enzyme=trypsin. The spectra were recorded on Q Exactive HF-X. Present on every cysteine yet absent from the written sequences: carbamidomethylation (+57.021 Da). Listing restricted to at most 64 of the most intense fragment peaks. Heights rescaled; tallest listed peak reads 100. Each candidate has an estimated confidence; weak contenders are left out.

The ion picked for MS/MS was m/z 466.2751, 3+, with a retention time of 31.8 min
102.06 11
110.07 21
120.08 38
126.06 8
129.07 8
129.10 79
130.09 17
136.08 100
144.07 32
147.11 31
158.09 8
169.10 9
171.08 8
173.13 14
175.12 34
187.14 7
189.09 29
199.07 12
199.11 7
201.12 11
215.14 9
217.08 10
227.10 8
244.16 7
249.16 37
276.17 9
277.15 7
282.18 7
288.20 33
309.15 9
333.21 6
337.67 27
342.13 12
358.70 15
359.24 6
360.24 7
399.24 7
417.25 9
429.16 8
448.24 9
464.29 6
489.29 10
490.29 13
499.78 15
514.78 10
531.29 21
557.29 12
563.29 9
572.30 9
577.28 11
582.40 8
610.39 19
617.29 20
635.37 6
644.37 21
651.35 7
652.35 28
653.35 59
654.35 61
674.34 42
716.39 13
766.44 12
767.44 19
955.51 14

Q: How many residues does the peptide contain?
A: It has 13 residues.

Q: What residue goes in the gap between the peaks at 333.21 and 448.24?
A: That is a gap of 115.03, so it matches aspartate (D) (residue mass 115.03).

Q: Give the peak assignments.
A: 147.11 is y(1); 333.21 is y(3); 448.24 is y(4); 577.28 is y(5); 674.34 is y(6); 337.67 is y(6)++; 955.51 is y(9); 201.12 is b(2); 610.39 is b(6); 129.10 is y(1)-H2O; 130.09 is y(1)-NH3; 173.13 is a(2); 582.40 is a(6); 102.06 is imm(E)

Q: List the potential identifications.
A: LSLKPALPEDSVK (0.99)

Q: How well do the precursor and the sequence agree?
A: Calculation gives m/z 466.2731, hence an error of +4.4 ppm.